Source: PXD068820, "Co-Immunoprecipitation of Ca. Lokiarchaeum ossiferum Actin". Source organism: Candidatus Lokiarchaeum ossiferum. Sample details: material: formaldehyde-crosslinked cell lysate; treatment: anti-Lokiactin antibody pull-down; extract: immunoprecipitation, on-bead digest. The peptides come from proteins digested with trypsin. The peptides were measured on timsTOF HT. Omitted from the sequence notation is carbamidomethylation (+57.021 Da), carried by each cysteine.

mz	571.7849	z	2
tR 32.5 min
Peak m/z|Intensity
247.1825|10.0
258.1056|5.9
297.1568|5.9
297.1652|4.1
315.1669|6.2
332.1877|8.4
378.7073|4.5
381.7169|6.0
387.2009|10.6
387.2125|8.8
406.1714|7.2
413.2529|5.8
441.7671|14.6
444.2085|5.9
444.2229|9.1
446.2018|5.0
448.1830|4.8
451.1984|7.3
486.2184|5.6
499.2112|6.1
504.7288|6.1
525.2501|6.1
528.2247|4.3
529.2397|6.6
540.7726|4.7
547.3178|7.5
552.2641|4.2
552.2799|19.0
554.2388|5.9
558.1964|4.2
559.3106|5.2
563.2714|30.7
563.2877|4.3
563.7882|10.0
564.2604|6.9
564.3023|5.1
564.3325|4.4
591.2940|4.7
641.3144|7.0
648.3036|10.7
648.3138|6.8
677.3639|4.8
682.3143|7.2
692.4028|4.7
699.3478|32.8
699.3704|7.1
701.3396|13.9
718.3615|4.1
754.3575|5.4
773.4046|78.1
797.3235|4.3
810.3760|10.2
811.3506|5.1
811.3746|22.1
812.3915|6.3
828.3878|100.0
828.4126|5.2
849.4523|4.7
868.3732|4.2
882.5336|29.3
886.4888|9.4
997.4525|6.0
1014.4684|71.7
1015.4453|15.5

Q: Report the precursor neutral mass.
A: Neutral mass: 1141.555 Da; formula: (m/z − 1.00728) × 2.

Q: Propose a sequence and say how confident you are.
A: KWEFGYNAK, probability 99%

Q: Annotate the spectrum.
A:
| m/z | ion |
|---|---|
| 297.17 | b2-18 |
| 315.17 | y3-17 |
| 332.19 | y3 |
| 406.17 | internal-GYNA |
| 444.22 | b3 |
| 552.28 | y5 |
| 563.27 | parent-17^2 |
| 591.29 | b4 |
| 648.31 | b5 |
| 682.31 | y6-17 |
| 699.35 | y6 |
| 810.38 | y7-18 |
| 811.35 | y7-17 |
| 811.37 | b6 |
| 828.39 | y7 |
| 997.45 | y8-17 |
| 1014.47 | y8 |